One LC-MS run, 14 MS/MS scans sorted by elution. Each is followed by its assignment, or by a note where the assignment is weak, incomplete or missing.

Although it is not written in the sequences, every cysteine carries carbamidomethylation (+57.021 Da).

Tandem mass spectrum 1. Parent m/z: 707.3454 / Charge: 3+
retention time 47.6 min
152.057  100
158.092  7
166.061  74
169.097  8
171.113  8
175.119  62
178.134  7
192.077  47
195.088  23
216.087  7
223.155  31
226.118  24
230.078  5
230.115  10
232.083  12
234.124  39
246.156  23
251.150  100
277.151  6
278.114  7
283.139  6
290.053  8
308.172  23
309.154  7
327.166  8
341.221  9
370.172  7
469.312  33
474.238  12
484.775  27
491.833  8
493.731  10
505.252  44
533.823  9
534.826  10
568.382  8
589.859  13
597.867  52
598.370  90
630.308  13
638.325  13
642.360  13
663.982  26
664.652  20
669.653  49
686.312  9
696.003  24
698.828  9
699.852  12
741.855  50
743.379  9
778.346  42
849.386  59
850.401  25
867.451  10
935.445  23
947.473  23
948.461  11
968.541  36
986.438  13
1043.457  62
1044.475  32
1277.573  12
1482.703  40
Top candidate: unassigned

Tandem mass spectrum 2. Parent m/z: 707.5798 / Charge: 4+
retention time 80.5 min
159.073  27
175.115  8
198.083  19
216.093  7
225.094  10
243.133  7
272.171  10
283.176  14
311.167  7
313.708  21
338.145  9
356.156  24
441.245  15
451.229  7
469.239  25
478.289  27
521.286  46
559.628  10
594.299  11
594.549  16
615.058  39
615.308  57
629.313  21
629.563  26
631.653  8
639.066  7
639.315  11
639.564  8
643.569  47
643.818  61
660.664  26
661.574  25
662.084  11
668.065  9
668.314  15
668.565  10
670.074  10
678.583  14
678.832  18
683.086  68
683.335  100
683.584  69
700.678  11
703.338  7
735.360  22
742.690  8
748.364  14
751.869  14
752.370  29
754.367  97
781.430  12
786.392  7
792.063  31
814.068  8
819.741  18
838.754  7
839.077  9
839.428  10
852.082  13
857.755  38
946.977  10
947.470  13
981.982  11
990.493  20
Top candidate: unknown

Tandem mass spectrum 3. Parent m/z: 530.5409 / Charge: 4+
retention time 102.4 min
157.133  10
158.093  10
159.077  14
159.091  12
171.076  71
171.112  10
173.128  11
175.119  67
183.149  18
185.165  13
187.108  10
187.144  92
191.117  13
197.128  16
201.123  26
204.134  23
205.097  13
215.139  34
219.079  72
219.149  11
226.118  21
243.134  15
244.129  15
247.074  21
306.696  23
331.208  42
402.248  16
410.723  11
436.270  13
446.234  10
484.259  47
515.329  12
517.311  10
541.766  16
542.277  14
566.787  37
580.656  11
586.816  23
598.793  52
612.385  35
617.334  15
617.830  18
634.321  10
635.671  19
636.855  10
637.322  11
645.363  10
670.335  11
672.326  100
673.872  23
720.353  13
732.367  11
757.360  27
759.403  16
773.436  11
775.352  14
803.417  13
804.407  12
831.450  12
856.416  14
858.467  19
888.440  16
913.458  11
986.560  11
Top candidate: unknown

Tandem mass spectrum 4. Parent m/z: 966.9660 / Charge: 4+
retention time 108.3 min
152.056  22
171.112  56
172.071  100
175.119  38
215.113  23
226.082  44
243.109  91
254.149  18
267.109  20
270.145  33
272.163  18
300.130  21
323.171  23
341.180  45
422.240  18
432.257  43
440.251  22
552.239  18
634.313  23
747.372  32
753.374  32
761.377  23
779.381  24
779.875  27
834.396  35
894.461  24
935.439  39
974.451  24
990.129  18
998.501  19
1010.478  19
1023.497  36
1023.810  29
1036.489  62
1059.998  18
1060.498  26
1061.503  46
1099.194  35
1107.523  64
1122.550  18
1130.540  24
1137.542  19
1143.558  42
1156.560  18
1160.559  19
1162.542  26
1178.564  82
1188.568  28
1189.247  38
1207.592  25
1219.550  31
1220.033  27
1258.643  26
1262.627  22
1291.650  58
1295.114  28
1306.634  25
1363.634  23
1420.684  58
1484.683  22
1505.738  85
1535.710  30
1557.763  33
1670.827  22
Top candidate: unassigned

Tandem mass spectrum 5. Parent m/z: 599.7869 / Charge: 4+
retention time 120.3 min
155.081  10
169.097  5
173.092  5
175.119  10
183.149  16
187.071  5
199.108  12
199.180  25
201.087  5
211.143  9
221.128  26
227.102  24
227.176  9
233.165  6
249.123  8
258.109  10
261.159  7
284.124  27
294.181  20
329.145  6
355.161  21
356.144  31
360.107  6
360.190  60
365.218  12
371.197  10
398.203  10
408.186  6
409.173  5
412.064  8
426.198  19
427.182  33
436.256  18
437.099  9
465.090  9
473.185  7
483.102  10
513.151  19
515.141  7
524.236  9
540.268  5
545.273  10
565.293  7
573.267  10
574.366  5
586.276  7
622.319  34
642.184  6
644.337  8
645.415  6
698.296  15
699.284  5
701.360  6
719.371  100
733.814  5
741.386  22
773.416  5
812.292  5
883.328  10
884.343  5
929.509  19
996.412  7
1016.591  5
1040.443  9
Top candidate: no peptide assigned

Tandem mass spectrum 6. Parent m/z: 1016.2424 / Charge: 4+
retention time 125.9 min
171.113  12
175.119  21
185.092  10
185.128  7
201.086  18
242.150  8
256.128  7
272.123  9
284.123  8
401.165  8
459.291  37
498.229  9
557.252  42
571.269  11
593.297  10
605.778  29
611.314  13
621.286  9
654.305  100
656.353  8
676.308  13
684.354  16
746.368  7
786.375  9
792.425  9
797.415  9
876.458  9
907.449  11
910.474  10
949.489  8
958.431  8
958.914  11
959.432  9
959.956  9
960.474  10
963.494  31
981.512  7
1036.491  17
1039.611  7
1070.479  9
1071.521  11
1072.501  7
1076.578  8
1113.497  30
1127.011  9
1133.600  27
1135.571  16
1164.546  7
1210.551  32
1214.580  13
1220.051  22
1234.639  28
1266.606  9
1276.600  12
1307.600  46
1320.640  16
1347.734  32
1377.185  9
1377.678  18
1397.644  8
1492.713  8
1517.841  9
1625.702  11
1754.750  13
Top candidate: no peptide assigned
Several fragments fit a peptide of similar m/z: SPAGANIWLATNVEDEDMVEDAFDPSKK/3 at m/z 1017.14, with 185.092 b2; 256.128 b3; 459.291 y4; 498.229 b6; 611.314 b7; 792.425 y7; 907.449 y8; 910.474 b9; 981.512 b10; 1036.491 y9; 1266.606 y11; 1625.702 y14; 1754.750 y15

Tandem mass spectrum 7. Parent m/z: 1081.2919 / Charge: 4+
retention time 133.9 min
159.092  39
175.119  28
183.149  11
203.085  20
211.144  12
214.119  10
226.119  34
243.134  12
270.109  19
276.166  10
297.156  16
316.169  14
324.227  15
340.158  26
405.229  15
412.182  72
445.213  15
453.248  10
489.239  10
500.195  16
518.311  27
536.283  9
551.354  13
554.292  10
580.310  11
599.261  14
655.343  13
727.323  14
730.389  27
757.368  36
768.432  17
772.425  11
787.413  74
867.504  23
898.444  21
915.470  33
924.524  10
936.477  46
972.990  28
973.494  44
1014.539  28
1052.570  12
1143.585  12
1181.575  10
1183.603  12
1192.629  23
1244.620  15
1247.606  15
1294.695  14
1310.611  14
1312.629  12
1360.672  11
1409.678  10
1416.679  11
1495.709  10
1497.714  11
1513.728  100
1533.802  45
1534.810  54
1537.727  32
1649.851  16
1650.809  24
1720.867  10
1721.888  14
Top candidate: none found
Several fragments fit a peptide of similar m/z: AMLEPILVQGIEPGGQLTTTTEVENWPGDTEVQGPDLMVR/4 at m/z 1081.04, with 175.119 y1; 203.085 b2; 316.169 b3; 405.229 y3; 445.213 b4; 518.311 y4; 730.389 y6; 768.432 b7; 787.413 y7; 867.504 b8; 915.470 y8; 1014.539 y9; 1143.585 y10; 1416.679 y13; 1513.728 y14

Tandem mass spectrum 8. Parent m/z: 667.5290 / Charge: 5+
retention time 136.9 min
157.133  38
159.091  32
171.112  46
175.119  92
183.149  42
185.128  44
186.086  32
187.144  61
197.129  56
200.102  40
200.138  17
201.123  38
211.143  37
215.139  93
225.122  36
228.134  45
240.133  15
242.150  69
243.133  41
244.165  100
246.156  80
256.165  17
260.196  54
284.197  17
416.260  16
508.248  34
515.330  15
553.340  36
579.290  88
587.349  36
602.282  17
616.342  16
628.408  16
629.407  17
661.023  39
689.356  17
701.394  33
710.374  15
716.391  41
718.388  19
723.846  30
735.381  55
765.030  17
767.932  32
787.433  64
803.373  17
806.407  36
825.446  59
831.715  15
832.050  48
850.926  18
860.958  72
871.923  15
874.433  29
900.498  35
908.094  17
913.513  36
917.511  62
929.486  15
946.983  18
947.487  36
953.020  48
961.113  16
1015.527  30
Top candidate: unassigned

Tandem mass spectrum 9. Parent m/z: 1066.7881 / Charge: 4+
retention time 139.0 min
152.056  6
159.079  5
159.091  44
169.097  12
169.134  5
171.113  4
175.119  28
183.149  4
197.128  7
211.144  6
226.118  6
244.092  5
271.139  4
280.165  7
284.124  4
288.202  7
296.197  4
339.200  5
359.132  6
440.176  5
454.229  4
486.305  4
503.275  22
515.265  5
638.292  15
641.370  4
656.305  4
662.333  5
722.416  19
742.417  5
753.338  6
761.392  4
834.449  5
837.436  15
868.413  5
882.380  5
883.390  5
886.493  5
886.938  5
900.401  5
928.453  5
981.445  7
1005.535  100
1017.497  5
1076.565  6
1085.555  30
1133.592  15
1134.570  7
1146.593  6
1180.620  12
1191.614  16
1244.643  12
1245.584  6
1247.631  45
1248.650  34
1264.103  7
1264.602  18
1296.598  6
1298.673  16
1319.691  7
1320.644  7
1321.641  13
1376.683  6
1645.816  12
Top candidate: unknown

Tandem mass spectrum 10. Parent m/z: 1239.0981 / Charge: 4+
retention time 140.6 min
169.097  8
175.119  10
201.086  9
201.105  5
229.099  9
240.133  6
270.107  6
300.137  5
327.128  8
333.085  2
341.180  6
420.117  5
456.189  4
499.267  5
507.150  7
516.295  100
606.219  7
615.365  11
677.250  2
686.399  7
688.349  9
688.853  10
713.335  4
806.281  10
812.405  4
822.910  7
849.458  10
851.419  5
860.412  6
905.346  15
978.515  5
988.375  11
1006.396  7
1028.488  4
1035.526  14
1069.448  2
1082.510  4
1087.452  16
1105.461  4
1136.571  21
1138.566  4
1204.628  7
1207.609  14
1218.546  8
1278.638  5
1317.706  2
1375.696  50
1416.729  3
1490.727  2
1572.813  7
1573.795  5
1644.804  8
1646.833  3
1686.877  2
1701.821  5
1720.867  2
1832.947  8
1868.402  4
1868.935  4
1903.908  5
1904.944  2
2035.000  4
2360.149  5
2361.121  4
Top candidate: no confident match

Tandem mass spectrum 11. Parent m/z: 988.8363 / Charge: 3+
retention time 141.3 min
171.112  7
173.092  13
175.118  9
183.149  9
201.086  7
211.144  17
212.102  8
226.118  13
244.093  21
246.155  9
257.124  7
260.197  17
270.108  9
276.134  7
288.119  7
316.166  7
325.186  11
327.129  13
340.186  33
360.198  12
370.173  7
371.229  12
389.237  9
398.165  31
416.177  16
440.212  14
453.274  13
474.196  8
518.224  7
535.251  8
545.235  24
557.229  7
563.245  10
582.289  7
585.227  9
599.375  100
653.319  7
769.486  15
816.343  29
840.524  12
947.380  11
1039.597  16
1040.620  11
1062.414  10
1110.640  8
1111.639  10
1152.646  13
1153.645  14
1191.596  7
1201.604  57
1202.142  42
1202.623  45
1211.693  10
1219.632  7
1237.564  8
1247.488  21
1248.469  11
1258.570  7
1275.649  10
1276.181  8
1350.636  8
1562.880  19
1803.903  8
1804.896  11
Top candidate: unassigned

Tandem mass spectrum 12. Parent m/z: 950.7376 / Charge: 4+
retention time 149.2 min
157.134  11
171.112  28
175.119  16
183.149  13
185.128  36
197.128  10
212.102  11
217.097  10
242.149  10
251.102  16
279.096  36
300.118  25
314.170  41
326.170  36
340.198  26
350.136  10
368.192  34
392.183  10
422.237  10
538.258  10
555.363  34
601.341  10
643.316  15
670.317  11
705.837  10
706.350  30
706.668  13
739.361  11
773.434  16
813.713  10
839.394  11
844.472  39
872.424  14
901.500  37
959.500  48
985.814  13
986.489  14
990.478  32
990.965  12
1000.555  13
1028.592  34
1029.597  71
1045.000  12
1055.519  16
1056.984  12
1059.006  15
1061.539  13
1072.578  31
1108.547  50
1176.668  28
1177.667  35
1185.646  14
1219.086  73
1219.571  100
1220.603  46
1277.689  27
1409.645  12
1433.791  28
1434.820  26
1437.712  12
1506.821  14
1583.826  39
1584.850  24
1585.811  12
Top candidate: not identified

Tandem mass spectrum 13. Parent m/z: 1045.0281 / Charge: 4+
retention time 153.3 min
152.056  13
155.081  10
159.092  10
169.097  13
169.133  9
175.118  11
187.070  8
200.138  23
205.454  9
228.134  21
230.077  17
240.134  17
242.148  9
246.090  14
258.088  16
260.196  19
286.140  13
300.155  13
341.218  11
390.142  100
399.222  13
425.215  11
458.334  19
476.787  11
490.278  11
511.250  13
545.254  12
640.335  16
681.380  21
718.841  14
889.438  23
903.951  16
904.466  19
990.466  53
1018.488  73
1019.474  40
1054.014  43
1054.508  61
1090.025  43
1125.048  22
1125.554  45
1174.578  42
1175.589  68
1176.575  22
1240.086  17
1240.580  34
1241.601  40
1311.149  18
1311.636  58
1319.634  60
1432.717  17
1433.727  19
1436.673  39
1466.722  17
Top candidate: no reliable match

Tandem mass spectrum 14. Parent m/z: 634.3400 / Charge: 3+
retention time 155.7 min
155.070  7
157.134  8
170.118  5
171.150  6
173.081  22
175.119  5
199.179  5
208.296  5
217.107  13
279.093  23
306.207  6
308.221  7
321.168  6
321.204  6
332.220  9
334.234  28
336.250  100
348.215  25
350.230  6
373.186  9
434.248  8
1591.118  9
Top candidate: unidentified

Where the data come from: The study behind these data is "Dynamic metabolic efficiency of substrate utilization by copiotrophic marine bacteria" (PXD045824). Organisms in this study: Alteromonas macleodii and Ruegeria pomeroyi DSS-3. Digestion was done with trypsin. Instrument: Orbitrap Fusion.